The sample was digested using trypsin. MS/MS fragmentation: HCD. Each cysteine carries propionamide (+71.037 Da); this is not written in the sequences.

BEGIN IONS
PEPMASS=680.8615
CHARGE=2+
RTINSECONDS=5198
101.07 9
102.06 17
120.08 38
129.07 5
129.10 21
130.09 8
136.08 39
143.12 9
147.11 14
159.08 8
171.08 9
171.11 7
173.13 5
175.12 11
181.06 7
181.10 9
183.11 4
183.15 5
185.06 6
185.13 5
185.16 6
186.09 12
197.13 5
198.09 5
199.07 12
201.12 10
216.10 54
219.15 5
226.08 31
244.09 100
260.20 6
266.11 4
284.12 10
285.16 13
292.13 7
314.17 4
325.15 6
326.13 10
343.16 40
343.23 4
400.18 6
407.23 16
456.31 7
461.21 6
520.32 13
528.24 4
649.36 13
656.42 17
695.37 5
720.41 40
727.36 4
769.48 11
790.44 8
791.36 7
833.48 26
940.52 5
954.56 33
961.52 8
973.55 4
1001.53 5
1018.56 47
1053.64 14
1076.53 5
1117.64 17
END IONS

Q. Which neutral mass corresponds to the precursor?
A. That works out to 1359.708 Da: (m/z − 1.00728) × 2.

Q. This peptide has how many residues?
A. Its length is 12 residues.

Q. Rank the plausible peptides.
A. NEVGQIAELM[Oxidation]LK (99%)

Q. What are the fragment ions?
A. y1 +K = 147.11, y2 +L = 260.20, y3 +M[Oxidation] = 407.23, y4 +L = 520.32, y5 +E = 649.36, y7 +IA = 833.48, y9 +GQ = 1018.56, y10 +V = 1117.64, b2 +NE = 244.09, b3 +V = 343.16, b4 +G = 400.18, b5 +Q = 528.24, y1-H2O = 129.10, y1-NH3 = 130.09, y3-CH4SO = 343.23, y4-CH4SO = 456.31, y7-CH4SO = 769.48, y9-CH4SO = 954.56, y9-NH3 = 1001.53, b2-H2O = 226.08, b3-H2O = 325.15, b3-NH3 = 326.13, a2 = 216.10, int. IA = 185.13, int. GQ = 186.09, int. VGQ = 285.16, int. IAE = 314.17, int. AELM[Oxidation] = 461.21, imm. Q = 101.07, imm. E = 102.06